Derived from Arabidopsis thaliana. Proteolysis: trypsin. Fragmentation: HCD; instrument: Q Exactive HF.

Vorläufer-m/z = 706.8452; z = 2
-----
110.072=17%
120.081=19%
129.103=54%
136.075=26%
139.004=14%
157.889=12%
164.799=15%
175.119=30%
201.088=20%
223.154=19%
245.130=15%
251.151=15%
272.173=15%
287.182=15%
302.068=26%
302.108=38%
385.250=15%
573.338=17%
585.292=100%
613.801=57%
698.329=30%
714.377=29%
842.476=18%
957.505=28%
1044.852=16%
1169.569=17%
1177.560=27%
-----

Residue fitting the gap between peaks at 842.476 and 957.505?
Spacing 115.029 -> aspartate (D), residue mass 115.027.

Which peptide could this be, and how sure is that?
- WGPDDKEAEIPR - 99%

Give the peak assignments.
y1 = 175.119, y2 = 272.173, y3 = 385.250, y6 = 714.377, y7 = 842.476, y8 = 957.505, y10 = 1169.569, y10++ = 585.292, y11++ = 613.801, precursor-NH3++ = 698.329, int(EA) = 201.088

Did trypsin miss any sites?
Uncut after K6; total 1.

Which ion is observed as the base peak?
Ion y10++ is the peak at m/z 585.292: the last 10 residues (PDDKEAEIPR), charge 2+.